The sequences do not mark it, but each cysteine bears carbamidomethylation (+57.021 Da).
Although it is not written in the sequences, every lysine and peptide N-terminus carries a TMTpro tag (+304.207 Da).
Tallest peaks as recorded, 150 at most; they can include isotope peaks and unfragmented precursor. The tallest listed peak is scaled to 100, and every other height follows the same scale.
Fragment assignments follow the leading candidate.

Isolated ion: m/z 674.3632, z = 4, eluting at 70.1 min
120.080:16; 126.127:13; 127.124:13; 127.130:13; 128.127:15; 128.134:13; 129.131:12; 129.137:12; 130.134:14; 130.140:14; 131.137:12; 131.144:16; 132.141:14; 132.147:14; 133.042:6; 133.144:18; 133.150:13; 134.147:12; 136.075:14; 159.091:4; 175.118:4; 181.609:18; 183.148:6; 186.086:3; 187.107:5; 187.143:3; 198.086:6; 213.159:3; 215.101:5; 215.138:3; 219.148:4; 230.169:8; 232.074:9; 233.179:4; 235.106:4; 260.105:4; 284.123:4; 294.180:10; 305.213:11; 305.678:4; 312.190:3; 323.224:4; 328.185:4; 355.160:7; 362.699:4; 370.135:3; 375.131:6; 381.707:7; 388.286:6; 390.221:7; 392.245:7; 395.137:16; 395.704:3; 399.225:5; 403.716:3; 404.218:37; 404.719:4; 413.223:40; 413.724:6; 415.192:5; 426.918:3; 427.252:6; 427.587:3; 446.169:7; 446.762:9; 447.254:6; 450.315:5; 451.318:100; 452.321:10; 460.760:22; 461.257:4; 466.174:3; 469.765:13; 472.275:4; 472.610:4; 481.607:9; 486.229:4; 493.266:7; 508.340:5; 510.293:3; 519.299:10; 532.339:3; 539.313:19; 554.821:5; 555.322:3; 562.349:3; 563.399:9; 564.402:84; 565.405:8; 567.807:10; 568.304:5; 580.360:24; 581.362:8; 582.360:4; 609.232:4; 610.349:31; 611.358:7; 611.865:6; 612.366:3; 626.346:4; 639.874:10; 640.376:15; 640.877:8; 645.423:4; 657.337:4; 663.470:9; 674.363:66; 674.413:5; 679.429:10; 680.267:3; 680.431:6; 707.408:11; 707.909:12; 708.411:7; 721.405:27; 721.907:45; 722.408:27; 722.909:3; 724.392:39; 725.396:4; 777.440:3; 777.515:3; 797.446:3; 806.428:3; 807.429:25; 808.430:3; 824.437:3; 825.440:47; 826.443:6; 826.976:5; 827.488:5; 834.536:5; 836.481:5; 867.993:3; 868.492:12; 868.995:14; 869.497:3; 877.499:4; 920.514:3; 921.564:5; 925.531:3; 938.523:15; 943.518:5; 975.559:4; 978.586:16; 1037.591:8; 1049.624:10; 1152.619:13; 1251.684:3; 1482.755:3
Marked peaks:
451.318,y1 +K
564.402,y2 +L
663.470,y3 +V
777.515,y4 +N
834.536,y5 +G
921.564,y6 +S
978.586,y7 +G
1049.624,y8 +A
392.245,b1 +S
539.313,b2 +F
610.349,b3 +A
724.392,b4 +N
825.440,b5 +T
938.523,b6 +L
1037.591,b7 +V
1152.619,b8 +D
1251.684,b9 +V
1482.755,b11 +CA
807.429,b5-H2O
920.514,b6-H2O
797.446,a5
674.363,precursor⁴⁺
186.086,AN internal
187.107,VD-CO internal
187.143,TL-CO internal
213.159,LV internal
215.101,VD internal
215.138,TL internal
232.074,CA internal
235.106,AY internal
260.105,VC internal
328.185,LVD internal
375.131,DVC internal
395.137,CAY internal
427.252,LVDV internal
446.169,DVCA internal
466.174,CAYA internal
120.080,Imm-F
133.042,Imm-C(cam)
136.075,Imm-Y
305.213,whole tag
126.127,reporter
127.124,reporter
127.130,reporter
128.127,reporter
128.134,reporter
129.131,reporter
129.137,reporter
130.134,reporter
130.140,reporter
131.137,reporter
131.144,reporter
132.141,reporter
132.147,reporter
133.144,reporter
133.150,reporter
134.147,reporter
452.321,y1 iso1
565.405,y2 iso1
611.358,b3 iso1
612.366,b3 iso2
725.396,b4 iso1
808.430,b5-H2O iso1
826.443,b5 iso1
Candidate: SFANTLVDVCAYAGSGNVLK (0.99)
Chemical formula: C107[13C]14H194N26[15N]4O36S; Mass error: -4.0 ppm; Explained intensity: 57%; Protein: 26S proteasome non-ATPase regulatory subunit 2 (PSMD2, Q13200); Residues: 589-608; Residues whose order the peaks leave open: C10-A11

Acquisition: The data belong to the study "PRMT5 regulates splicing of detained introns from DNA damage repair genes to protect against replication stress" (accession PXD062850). The biological material was derived from Homo sapiens. Sample conditions: material: Merkel cell carcinoma cells. The enzyme used for digestion was trypsin. The fragmentation method was HCD, and the measurements were made on Orbitrap Eclipse.